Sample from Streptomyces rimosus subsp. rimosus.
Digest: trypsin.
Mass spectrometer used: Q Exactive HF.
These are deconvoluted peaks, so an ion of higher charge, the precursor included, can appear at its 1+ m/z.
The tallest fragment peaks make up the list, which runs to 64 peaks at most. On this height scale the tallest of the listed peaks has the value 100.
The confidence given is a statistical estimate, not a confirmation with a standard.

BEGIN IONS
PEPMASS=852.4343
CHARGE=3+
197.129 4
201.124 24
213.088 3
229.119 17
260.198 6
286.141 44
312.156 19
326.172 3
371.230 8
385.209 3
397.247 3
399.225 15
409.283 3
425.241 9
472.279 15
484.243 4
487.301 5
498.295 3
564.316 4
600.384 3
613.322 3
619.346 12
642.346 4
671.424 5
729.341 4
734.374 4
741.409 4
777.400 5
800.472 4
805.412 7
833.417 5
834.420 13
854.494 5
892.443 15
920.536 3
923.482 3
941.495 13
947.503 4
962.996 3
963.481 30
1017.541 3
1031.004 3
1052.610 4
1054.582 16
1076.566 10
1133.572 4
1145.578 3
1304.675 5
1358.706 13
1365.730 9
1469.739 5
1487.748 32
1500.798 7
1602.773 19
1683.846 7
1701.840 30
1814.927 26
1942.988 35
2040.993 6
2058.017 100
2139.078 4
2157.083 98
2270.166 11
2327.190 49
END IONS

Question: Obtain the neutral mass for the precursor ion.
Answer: The expression (m/z − 1.00728) × 3 evaluates to 2554.281 Da.

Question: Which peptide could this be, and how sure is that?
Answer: DLGLVDQLVDEGRDTEEALALAGR
Match probability: 0.99

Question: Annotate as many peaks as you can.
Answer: y5 487.301 | y6 600.384 | y7 671.424 | y8 800.472 | y11 1145.578 | y13 1358.706 | y14 1487.748 | y15 1602.773 | y16 1701.840 | y17 1814.927 | y18 1942.988 | y19 2058.017 | y20 2157.083 | y21 2270.166 | y22 2327.190 | b2 229.119 | b3 286.141 | b4 399.225 | b5 498.295 | b6 613.322 | y12-H2O++ 642.346 | y14-H2O 1469.739 | y16-H2O 1683.846 | y18-H2O++ 962.996 | y18-NH3++ 963.481 | y19-NH3 2040.993 | y20-H2O 2139.078 | a2 201.124 | a4 371.230 | int. GLVD 385.209